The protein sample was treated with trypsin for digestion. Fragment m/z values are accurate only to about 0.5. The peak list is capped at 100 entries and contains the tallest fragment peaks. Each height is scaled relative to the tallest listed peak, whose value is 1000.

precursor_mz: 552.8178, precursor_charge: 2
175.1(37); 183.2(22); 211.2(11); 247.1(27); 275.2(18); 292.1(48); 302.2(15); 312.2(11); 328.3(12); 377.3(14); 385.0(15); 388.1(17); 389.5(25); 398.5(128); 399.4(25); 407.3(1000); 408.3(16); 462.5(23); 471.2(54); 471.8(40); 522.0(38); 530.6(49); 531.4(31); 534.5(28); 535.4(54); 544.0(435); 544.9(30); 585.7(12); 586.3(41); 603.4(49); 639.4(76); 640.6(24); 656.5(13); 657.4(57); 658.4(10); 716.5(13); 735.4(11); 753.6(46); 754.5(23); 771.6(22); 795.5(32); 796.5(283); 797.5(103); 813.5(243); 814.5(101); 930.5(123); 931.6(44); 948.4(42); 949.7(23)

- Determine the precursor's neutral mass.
  Neutral mass: 1103.621 Da; formula: (m/z − 1.00728) × 2.

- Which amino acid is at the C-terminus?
  Arginine (R).

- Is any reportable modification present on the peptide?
  No, there is none to report.

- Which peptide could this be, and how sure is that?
  - YKPITNGRR, probability 99%

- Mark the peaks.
  y1 175.1; b2-NH3 275.2; b2 292.1; y7-H2O++ 398.5; y7++ 407.3; y8++ 471.2; prec-H2O++ 544.0; y7-H2O 795.5; y7-NH3 796.5; y7-NH3 iso1 797.5; y7 813.5; y7 iso1 814.5; b8 930.5; b8 iso1 931.6

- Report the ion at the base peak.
  The peak at m/z 407.3 is y7++: the last 7 residues (PITNGRR), charge 2+.